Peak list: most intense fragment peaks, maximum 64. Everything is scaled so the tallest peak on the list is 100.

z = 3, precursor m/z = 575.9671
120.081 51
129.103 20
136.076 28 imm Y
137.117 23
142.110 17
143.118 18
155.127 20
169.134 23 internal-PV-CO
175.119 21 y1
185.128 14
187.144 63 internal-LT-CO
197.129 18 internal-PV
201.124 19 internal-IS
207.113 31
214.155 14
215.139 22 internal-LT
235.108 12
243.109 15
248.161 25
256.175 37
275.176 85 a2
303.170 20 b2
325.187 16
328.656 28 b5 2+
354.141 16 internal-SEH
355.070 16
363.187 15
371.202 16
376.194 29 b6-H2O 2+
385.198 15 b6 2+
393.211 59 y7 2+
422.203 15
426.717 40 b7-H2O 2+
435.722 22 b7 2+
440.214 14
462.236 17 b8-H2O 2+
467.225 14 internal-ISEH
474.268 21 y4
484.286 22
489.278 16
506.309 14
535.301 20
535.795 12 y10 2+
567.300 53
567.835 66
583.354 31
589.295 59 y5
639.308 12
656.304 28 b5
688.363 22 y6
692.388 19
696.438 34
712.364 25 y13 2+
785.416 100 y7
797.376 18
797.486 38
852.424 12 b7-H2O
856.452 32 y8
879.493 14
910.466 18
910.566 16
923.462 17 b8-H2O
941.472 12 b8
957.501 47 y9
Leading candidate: (+26.02)-YISEHLTAPVDELGR
How sure: 0.65
Also possible: something else [0.35]

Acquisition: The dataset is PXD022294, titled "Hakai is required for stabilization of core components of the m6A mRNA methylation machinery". The sample comes from Drosophila melanogaster. The study asks how the E3 ubiquitin ligase Hakai contributes to the m6A mRNA methyltransferase complex in Drosophila S2R+ cells. Proteome analyses compared Hakai-depleted cells with lacZ dsRNA control cells using SILAC forward and reverse label swaps, and label-free proteomes were acquired for control knockdowns. Experimental condition: strain: S2R+; material: cells; silac mix: Hakai knockdown (heavy) vs lacZ control knockdown (light), forward. The protein sample was treated with trypsin for digestion. Note that the data were acquired on Q Exactive Plus with HCD fragmentation.